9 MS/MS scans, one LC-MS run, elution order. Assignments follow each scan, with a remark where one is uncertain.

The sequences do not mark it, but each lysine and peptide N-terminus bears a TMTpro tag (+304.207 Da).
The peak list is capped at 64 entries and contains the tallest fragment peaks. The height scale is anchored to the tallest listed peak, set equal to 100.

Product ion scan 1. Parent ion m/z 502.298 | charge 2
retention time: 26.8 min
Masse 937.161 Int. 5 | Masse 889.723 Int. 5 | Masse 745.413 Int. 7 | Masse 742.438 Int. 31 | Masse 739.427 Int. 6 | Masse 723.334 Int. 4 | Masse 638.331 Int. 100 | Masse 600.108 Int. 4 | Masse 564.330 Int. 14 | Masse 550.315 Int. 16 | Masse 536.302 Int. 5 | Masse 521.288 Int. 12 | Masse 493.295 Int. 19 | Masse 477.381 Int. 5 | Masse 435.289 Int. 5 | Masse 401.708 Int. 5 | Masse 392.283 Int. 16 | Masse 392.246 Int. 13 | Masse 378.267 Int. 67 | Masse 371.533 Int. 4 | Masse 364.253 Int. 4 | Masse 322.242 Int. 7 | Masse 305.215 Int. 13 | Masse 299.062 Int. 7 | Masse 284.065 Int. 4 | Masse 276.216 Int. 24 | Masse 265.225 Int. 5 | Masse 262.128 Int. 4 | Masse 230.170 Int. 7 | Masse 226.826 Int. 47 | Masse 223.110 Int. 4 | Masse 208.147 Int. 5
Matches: no confident match

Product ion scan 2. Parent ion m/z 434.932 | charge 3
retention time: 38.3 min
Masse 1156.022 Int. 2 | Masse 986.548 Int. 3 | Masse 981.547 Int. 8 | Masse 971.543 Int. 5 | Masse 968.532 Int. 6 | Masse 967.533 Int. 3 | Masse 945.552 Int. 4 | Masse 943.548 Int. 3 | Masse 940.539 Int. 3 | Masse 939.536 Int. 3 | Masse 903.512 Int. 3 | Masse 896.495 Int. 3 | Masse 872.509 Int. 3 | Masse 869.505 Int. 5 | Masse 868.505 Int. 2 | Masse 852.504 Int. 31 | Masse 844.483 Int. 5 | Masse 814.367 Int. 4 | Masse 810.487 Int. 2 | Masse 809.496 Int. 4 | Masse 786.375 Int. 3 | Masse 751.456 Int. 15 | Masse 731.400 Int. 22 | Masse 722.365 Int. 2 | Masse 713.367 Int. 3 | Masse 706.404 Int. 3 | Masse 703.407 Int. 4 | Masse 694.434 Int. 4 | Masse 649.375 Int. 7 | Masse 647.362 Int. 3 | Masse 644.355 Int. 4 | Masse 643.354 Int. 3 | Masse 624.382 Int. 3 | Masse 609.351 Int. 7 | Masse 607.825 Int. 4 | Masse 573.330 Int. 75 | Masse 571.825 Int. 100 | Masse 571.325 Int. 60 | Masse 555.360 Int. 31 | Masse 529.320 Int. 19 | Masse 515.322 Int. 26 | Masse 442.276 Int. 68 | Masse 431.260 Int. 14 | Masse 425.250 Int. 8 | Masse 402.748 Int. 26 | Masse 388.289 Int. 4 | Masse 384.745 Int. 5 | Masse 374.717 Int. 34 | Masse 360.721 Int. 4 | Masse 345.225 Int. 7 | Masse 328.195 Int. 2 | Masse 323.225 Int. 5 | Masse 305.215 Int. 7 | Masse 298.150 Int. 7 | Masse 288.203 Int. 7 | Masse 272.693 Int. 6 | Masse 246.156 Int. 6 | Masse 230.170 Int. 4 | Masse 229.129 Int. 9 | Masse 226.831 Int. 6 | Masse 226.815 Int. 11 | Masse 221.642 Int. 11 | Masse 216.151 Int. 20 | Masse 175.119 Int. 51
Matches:
1. ETGRLPVAR (prob. 98%)
Molecular formula: C50[13C]7H100N16[15N]2O16
Calculated monoisotopic mass: 1301.7740 Da
Order not fixed by the main ion series: E1-T2, G3-R4
Peak identities:
* 175.119 = y1+
* 221.642 = y4++
* 229.129 = y2-NH3+
* 246.156 = y2+
* 305.215 = cleaved tag
* 328.195 = y3-NH3+
* 345.225 = y3+
* 374.717 = b4++
* 384.745 = y7++
* 425.250 = y4-NH3+
* 431.260 = b5++
* 442.276 = y4+
* 529.320 = b7++
* 555.360 = y5+
* 694.434 = y6-NH3+
* 731.400 = b4-NH3+
* 751.456 = y7-NH3+
* 844.483 = b5-NH3+
* 852.504 = y8-NH3+

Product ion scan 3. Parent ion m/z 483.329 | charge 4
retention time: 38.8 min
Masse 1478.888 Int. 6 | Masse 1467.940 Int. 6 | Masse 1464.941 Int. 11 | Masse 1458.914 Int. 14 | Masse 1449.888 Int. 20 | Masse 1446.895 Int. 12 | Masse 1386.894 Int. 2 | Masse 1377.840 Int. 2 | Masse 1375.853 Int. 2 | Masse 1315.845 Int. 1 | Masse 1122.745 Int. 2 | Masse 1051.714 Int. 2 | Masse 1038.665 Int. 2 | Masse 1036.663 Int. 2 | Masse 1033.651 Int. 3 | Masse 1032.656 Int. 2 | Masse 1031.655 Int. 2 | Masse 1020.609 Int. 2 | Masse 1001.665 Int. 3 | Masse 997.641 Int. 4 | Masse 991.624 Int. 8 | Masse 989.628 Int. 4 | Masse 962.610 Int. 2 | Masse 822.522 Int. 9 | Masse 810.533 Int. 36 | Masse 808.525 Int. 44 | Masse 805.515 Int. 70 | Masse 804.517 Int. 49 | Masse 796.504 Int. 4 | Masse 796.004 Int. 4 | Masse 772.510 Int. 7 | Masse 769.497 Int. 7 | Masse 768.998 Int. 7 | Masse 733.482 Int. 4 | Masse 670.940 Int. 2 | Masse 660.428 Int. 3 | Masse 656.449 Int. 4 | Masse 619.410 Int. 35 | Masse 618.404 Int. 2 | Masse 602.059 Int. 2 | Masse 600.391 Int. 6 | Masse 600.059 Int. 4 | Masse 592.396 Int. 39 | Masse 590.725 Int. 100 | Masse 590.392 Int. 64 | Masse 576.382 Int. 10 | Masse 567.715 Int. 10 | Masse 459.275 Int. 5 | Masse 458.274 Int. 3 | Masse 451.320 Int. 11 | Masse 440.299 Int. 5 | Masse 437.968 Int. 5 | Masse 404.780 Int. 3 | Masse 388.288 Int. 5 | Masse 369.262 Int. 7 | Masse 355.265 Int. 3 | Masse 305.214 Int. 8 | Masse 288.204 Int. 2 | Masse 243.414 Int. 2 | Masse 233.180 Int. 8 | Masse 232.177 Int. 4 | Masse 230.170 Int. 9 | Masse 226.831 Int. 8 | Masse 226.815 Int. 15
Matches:
1. KAAKPAK (prob. 80%)
Peak identities:
* 305.214 = cleaved tag
* 369.262 = b1++
* 404.780 = b2++
* 437.968 = b4+++
* 440.299 = b3++
* 451.320 = y1+
* 619.410 = y3+
* 656.449 = b4++
* 1051.714 = y4+
* 1122.745 = y5+

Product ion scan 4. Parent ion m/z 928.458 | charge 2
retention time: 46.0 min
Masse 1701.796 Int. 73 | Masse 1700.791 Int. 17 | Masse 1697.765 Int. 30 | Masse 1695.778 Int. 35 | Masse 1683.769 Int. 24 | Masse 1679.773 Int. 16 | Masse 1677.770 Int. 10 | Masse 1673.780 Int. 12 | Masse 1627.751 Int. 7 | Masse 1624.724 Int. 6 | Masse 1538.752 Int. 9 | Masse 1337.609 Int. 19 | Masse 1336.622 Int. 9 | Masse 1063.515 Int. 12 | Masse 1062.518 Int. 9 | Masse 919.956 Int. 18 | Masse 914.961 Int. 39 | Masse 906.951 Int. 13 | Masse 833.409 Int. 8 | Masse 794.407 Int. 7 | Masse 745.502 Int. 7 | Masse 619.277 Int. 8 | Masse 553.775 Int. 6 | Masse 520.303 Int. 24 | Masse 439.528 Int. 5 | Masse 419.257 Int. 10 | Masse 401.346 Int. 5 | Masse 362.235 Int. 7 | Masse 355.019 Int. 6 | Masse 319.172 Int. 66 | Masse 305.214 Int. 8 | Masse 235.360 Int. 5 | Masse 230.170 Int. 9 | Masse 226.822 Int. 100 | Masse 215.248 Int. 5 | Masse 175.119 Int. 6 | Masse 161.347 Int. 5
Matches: no confident match

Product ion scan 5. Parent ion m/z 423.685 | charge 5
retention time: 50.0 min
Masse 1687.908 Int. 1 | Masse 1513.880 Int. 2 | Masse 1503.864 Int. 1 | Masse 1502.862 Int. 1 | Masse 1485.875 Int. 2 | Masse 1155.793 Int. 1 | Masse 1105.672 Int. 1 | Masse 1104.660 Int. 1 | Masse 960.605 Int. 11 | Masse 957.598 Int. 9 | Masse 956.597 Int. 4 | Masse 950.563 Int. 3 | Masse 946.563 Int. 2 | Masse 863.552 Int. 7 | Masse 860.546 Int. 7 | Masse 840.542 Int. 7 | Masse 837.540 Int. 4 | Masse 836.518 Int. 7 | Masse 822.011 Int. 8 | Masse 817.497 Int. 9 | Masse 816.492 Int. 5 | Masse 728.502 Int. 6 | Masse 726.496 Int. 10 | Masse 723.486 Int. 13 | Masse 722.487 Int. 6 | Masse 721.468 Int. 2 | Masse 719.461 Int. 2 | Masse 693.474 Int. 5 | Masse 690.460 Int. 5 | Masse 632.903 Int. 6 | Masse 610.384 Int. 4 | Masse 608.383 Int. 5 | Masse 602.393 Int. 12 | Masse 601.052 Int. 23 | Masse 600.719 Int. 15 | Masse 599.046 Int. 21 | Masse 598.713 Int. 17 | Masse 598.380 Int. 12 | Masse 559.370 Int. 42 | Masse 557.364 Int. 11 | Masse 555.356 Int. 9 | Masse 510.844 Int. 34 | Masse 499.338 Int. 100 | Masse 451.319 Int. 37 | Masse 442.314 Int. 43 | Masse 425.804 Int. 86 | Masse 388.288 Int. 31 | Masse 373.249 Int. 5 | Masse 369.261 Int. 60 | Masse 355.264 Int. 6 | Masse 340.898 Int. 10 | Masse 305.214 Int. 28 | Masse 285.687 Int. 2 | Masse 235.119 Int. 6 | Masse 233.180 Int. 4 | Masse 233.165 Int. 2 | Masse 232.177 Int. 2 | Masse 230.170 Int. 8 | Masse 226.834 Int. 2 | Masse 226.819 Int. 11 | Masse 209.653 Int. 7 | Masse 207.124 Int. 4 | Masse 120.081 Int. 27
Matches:
1. KLFPHKK (prob. 95%)
Molecular formula: C76[13C]28H172N16[15N]8O20
Calculated monoisotopic mass: 2113.3882 Da
Order not fixed by the main ion series: none
Peak identities:
* 120.081 = imm(F)
* 207.124 = internal-PH-CO
* 235.119 = internal-PH
* 305.214 = cleaved tag
* 340.898 = y3+++
* 369.261 = b1++
* 373.249 = y4+++
* 425.804 = b2++
* 442.314 = y2++
* 451.319 = y1+
* 499.338 = b3++
* 510.844 = y3++
* 559.370 = y4++
* 632.903 = y5++

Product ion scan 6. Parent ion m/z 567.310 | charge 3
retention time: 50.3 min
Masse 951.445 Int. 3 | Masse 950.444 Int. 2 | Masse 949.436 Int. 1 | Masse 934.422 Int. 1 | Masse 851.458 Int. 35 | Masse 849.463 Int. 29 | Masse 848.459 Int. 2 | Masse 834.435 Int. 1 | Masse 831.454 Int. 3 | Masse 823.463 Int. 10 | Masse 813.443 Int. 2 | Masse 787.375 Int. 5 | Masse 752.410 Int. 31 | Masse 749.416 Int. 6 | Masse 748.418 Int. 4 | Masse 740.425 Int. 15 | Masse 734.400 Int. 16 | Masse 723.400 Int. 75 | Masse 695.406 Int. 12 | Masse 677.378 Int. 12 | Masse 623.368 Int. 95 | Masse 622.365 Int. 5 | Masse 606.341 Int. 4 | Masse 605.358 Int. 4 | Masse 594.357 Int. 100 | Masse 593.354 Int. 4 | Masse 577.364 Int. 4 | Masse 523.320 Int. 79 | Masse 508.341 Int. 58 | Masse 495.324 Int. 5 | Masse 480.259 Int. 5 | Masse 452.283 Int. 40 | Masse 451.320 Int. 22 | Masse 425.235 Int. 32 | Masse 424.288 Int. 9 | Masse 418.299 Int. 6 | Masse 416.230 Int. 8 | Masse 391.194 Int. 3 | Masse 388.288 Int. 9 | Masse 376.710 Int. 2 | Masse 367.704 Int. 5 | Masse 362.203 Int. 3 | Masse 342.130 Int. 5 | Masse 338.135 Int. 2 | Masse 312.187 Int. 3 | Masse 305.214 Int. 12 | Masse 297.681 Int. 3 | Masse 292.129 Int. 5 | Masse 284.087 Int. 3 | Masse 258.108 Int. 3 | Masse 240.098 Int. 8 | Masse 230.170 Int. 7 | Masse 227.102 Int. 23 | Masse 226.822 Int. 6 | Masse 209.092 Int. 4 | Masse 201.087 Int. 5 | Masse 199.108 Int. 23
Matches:
1. TVMQSPEGDK (prob. 50%)
Peak identities:
* 305.214 = cleaved tag
* 312.187 = y3++
* 367.704 = y4-H2O++
* 376.710 = y4++
* 416.230 = y5-H2O++
* 425.235 = y5++
* 451.320 = y1+
* 605.358 = y3-H2O+
* 606.341 = y3-NH3+
* 623.368 = y3+
* 734.400 = y4-H2O+
* 752.410 = y4+
* 823.463 = a5+
* 831.454 = y5-H2O+
* 834.435 = b5-NH3+
* 849.463 = y5+
* 851.458 = b5+

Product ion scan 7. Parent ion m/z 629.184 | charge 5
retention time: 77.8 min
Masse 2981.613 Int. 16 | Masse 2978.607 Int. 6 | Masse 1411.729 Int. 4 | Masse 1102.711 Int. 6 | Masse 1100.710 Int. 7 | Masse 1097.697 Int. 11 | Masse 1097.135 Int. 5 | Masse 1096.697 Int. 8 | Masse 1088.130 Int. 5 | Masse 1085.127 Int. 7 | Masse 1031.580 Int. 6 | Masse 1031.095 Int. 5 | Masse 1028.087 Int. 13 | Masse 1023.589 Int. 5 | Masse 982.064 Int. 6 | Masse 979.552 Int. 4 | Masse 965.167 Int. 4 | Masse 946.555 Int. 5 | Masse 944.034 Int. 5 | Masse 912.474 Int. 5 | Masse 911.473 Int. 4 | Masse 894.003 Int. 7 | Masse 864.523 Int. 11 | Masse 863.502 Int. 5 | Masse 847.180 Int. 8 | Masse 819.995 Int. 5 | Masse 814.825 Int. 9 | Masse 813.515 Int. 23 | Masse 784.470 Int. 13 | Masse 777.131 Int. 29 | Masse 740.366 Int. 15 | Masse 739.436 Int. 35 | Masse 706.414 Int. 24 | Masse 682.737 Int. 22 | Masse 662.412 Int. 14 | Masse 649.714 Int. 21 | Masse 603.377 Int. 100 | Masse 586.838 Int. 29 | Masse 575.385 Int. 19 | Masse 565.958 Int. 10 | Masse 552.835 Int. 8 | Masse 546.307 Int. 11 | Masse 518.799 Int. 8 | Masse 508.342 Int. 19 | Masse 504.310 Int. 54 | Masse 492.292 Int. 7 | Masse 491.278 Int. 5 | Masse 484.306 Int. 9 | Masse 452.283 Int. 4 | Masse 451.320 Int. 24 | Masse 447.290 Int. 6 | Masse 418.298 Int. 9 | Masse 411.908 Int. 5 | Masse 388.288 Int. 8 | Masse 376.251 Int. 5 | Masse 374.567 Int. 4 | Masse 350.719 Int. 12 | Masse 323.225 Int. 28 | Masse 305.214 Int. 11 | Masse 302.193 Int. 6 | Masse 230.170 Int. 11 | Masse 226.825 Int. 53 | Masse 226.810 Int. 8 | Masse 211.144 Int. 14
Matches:
1. AAGVPIIVAVNKIDKPGANPER (prob. 99%)
Molecular formula: C123[13C]21H244N32[15N]6O38
Calculated monoisotopic mass: 3140.8855 Da
Order not fixed by the main ion series: N11-D14, P16-R22
Peak identities:
* 211.144 = internal-PI
* 305.214 = cleaved tag
* 376.251 = b1+
* 447.290 = b2+
* 504.310 = b3+
* 575.385 = a4+
* 586.838 = y8++
* 603.377 = b4+
* 649.714 = y12+++
* 682.737 = y13+++
* 706.414 = y14+++
* 739.436 = y15+++
* 740.366 = y7+
* 777.131 = y16+++
* 813.515 = b6+
* 814.825 = y17+++
* 847.180 = y18+++
* 1096.697 = b9+
* 1097.697 = b9+ iso1

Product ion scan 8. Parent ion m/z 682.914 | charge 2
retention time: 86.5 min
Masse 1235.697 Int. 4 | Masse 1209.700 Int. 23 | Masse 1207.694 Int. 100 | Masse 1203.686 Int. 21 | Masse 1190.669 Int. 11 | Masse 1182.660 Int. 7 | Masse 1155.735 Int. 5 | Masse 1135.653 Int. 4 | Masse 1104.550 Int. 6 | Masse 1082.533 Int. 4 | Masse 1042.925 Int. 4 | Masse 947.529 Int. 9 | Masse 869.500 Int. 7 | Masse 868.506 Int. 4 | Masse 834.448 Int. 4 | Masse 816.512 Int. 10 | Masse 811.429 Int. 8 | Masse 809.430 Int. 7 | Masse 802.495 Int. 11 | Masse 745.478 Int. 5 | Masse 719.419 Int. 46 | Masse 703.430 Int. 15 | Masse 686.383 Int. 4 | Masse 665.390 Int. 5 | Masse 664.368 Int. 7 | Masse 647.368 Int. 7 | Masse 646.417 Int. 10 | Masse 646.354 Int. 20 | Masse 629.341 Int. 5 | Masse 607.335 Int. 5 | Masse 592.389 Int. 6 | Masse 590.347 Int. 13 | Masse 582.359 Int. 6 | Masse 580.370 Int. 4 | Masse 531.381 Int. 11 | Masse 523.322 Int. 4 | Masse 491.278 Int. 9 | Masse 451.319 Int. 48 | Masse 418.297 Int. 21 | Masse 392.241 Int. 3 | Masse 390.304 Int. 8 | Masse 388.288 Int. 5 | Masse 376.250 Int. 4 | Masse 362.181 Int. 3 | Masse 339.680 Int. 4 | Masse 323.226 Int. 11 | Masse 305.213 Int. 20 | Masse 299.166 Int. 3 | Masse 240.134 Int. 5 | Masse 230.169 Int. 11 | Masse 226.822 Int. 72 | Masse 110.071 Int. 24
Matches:
1. LLDLGVAGFR (prob. 60%)
Peak identities:
* 305.213 = cleaved tag
* 362.181 = y3-NH3+
* 390.304 = a1+
* 418.297 = b1+
* 531.381 = b2+
* 646.417 = b3+
* 719.419 = y7+
* 816.512 = b5+
* 834.448 = y8+
* 947.529 = y9+

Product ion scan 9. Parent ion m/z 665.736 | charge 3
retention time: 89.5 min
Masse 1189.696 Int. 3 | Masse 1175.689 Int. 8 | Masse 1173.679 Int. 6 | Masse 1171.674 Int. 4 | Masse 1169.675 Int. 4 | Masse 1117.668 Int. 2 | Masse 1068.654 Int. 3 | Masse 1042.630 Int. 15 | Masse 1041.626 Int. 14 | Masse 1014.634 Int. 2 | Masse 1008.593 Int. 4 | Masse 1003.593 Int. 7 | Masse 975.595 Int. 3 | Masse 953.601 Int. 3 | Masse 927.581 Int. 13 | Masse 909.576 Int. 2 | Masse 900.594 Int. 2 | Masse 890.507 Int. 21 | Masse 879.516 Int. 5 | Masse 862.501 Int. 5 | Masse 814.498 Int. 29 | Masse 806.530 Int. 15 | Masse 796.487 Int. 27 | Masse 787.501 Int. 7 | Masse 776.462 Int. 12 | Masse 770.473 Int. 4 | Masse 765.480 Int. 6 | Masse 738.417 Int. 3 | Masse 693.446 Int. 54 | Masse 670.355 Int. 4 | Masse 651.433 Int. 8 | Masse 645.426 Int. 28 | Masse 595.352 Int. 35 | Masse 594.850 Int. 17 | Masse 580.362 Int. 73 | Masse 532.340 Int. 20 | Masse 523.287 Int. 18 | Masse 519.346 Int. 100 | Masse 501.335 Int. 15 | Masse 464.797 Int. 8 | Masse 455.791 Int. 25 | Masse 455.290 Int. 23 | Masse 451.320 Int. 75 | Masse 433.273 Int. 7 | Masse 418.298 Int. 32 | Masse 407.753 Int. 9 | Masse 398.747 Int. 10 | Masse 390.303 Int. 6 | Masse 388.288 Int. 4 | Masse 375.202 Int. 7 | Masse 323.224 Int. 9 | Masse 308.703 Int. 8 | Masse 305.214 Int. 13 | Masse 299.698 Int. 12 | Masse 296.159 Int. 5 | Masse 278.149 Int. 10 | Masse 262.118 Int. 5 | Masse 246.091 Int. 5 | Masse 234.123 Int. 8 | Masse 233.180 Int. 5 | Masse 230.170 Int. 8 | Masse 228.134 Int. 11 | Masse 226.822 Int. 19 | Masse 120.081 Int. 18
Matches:
1. QVLMNLLNNSLK (prob. 99%)
Molecular formula: C76[13C]14H157N19[15N]4O24S
Calculated monoisotopic mass: 1994.1844 Da
Order not fixed by the main ion series: S10-L11
Peak identities:
* 305.214 = cleaved tag
* 433.273 = b1+
* 451.320 = y1+
* 532.340 = b2+
* 645.426 = b3+
* 651.433 = y3+
* 765.480 = y4+
* 776.462 = b4+
* 862.501 = y5-NH3+
* 879.516 = y5+
* 890.507 = b5+
* 975.595 = a6+
* 1003.593 = b6+
Another precursor seems to contribute: ITPPTLNFLIEK, 3+, precursor 665.41. Ions: b2+ 519.346, y2+ 580.362, y3+ 693.446, y4+ 806.530, b5+ 814.498, b6+ 927.581, y5+ 953.601, b7+ 1041.626

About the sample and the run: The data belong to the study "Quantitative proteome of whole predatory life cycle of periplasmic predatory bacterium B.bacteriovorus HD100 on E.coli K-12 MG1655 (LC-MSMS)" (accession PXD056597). The sample is from Bdellovibrio bacteriovorus HD100. The sample: strain: HD100 and K-12 MG1655; material: cell pellet; genotype: wild type; medium: Ca/HEPES buffer. Digestion of the proteins employed trypsin. Mass spectrometer: Orbitrap Fusion Lumos.